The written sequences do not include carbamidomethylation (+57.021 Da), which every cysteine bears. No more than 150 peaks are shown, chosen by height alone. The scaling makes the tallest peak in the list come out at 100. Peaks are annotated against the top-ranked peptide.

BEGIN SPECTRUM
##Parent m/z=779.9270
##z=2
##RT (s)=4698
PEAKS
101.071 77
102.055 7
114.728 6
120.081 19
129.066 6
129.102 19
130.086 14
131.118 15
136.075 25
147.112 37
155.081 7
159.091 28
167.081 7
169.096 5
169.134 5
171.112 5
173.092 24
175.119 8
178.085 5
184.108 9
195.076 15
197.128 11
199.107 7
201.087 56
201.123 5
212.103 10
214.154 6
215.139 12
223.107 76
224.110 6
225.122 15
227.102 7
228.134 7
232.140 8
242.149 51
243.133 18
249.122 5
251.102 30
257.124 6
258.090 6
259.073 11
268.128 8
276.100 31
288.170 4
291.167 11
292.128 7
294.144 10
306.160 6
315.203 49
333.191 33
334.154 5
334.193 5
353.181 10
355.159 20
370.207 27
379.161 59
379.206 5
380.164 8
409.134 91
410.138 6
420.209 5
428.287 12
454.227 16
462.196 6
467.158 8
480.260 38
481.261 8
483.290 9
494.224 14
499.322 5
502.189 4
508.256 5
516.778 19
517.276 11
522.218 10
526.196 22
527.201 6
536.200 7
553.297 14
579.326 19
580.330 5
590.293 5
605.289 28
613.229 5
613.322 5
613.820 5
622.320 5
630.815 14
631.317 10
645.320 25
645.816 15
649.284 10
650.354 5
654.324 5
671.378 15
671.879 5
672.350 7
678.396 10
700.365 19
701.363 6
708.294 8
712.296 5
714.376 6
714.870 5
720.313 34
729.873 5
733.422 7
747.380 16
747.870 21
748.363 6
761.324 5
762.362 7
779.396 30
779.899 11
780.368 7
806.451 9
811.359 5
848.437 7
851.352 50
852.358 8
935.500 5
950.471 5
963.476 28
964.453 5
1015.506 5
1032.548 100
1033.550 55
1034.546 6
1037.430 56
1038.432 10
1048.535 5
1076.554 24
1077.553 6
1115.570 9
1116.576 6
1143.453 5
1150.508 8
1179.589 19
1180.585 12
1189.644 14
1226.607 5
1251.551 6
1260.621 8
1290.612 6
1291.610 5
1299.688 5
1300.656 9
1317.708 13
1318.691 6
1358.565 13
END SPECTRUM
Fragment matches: 147.112 is y1 +K | 315.203 is y3 +PA | 428.287 is y4 +L | 499.322 is y5 +A | 733.422 is y7 +YA | 963.476 is y9 +DD | 1076.554 is y10 +I | 1189.644 is y11 +L | 1317.708 is y12 +Q | 242.149 is b2 +IQ | 370.207 is b3 +Q | 483.290 is b4 +L | 129.102 is y1-18 | 130.086 is y1-17 | 201.123 is y2-17 | 1299.688 is y12-18 | 650.354 is y12-18^2 | 714.376 is y13-18^2 | 225.122 is b2-17 | 353.181 is b3-17 | 214.154 is a2 | 101.071 is imm(Q) | 136.075 is imm(Y) | 1077.553 is y10 M+1
Candidate: IQQLIDDYAALPAK (confidence 0.99)
PTMs: none
Molecular formula: C71H115N17O22
Calculated mass: 1557.8403 Da
Explained intensity: 21%
Measured neutral mass: 1557.839 Da
Residues whose order the peaks leave open: I1-Q2, Y8-A9, P12-A13

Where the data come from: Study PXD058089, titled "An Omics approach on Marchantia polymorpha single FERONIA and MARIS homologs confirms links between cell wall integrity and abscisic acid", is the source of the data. Taxon: Marchantia polymorpha. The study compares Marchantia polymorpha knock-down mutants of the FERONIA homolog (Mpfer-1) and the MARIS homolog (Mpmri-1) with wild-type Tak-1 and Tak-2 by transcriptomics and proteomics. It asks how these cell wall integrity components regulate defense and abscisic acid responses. Protease used: trypsin. How were the spectra acquired? On Q Exactive Plus, using HCD.